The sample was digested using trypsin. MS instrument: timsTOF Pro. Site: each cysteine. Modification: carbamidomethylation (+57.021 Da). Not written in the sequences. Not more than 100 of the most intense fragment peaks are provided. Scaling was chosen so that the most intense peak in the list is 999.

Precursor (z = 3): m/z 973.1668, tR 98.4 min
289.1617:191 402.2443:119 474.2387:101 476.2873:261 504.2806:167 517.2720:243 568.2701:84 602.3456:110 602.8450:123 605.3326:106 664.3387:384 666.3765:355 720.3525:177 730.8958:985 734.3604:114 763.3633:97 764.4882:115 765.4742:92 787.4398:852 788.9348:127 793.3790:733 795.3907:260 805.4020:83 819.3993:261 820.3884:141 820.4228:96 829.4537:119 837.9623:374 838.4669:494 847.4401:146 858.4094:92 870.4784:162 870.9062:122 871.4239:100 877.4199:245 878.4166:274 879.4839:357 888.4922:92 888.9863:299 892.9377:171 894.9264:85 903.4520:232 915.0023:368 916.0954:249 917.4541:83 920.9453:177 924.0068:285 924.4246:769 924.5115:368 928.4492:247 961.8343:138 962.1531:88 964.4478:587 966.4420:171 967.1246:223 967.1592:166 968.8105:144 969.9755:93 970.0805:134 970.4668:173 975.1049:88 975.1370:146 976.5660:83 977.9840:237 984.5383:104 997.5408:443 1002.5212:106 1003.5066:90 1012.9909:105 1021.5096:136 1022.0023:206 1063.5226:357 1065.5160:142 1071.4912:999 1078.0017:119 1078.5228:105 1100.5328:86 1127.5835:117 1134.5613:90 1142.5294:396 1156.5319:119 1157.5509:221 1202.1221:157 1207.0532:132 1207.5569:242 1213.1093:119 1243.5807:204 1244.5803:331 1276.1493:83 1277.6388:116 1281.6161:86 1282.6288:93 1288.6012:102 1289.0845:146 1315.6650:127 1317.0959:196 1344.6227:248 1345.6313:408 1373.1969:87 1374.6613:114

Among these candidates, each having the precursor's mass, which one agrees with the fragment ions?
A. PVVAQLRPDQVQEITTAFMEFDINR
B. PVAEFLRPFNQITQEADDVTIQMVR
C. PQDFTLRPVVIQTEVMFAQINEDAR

PVVAQLRPDQVQEITTAFMEFDINR (A). Matching the b and y ions to the spectrum gives 22 for A, 0 for B and 1 for C.

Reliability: secure, 99%
Marked peaks: 289.1617 (y2), 402.2443 (y3), 517.2720 (y4), 568.2701 (internal PDQVQ), 602.3456 (b11²⁺), 602.8450 (b11²⁺ M+1), 664.3387 (y5), 666.3765 (b12²⁺), 720.3525 (y12-H2O²⁺), 730.8958 (b13²⁺), 764.4882 (b7), 787.4398 (b14²⁺), 793.3790 (y6), 829.4537 (b15-NH3²⁺), 837.9623 (b15²⁺), 838.4669 (b15²⁺ M+1), 879.4839 (b16-H2O²⁺), 888.4922 (b16²⁺), 915.0023 (b17-H2O²⁺), 924.0068 (b17²⁺), 924.4246 (y7), 924.5115 (b17²⁺ M+1), 967.1592 (precursor-H2O³⁺), 976.5660 (b9), 997.5408 (b18²⁺), 1071.4912 (y8), 1127.5835 (b20²⁺), 1142.5294 (y9), 1243.5807 (y10), 1276.1493 (y21²⁺), 1344.6227 (y11)